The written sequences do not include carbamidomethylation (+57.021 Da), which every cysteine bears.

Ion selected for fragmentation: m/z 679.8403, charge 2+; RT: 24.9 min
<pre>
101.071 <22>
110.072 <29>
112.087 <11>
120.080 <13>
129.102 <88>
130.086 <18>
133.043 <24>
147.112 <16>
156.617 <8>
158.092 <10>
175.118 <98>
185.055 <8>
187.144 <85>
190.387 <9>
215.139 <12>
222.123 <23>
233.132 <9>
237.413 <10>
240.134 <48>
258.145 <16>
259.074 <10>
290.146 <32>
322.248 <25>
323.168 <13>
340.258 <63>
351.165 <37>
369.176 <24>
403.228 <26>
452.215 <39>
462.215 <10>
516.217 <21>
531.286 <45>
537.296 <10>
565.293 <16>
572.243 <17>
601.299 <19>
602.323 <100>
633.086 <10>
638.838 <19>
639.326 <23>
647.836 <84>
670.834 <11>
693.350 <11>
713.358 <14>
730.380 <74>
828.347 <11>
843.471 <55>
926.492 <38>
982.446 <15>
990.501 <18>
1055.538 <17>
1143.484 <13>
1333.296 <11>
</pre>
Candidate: (pyro)-QKEM(ox)LQAQLDR
How sure: near certain, 99%
Modifications: cyclisation to pyroglutamate on the N-terminus and oxidation on M4
Intensity explained: 56%
Bond coverage: 9 of 10
Protein: Stalled ribosome sensor GCN1 (GCN1, Q92616)
Annotation: 101.071 = imm(Q); 112.087 = imm(R-NH3); 158.092 = y1-NH3; 175.118 = y1; 222.123 = b2-H2O; 240.134 = b2; 258.145 = int(KE); 290.146 = y2; 351.165 = b3-H2O; 369.176 = b3; 403.228 = y3; 452.215 = b4-CH4SO; 531.286 = y4; 565.293 = b5-CH4SO; 602.323 = y5; 647.836 = precursor-CH4SO++; 670.834 = precursor-H2O++; 693.350 = b6-CH4SO; 713.358 = y6-NH3; 730.380 = y6; 843.471 = y7; 990.501 = y8; 1055.538 = y9-CH4SO

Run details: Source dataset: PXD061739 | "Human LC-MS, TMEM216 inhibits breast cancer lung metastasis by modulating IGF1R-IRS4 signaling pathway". Species: Homo sapiens. Sample details: strain: 293FT; material: cells; genotype: Flag-TMEM216 expression; treatment: Flag pull-down, bait TMEM216; extract: anti-Flag affinity eluate, SDS-PAGE gel band. Protease: trypsin. Acquired on Q Exactive with HCD.